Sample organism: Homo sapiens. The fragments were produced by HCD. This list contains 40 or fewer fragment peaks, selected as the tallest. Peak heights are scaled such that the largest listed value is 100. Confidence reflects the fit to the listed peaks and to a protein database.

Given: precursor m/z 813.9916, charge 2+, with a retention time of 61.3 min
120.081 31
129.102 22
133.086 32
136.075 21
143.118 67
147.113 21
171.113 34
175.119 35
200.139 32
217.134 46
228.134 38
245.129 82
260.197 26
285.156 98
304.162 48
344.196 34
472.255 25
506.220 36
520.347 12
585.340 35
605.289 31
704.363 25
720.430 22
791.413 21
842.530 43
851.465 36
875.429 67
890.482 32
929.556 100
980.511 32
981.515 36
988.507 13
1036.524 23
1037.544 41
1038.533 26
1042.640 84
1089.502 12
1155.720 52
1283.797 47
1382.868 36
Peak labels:
mz,ion
120.081,imm F
175.119,y1
200.139,int VQ-28
217.134,a2
228.134,int VQ
245.129,b2
344.196,b3
472.255,b4
585.340,b5
842.530,y7
929.556,y8
1042.640,y9
1155.720,y10
Candidate sequences: {"PFVQLLSGVVWLIR": "99%"}
Modifications: none | Chemical formula: C80H127N19O17 | Precursor mass error: +1.8 ppm | Explained intensity: 41% | Bonds covered: 7 of 13 | Source protein: N-acetylglucosamine-1-phosphodiester alpha-N-acetylglucosaminidase (NAGPA, Q9UK23) | Location: 194-207 | Taxon: Homo sapiens